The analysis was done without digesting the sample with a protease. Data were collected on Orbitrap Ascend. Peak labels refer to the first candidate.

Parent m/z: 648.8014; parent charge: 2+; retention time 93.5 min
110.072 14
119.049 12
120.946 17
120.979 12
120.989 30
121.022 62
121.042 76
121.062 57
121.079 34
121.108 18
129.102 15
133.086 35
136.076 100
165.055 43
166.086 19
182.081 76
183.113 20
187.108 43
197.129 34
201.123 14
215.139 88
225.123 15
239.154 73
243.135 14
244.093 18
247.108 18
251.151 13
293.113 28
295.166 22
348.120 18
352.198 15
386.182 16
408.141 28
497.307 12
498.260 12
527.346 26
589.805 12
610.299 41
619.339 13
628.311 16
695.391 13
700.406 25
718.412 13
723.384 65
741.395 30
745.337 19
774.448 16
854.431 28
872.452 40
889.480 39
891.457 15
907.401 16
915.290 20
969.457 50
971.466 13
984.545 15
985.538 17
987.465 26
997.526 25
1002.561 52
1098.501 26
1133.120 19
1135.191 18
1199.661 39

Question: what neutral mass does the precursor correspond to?
Take the m/z, subtract 1.00728, multiply what remains by 2, and you get 1295.588 Da.

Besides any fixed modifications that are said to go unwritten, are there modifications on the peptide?
No modification to report.

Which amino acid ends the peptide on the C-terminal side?
Tyrosine, Y.

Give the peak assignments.
182.081 is y1 +Y, 907.401 is y7, 243.135 is b2 +EI, 628.311 is b5 +FTH, 741.395 is b6 +I, 987.465 is b8 +MD, 293.113 is y2-17, 408.141 is y3-17, 225.123 is b2-18, 610.299 is b5-18, 723.384 is b6-18, 854.431 is b7-18, 969.457 is b8-18, 1098.501 is b9-17, 215.139 is a2, 352.198 is int. THI, 386.182 is int. FTH, 110.072 is Imm-H, 136.076 is Imm-Y

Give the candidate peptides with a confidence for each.
1. EIFTHIMDQY | 0.99

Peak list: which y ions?
y1 and y7.

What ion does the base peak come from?
m/z 136.076 is due to Imm-Y, that is, the immonium ion of tyrosine.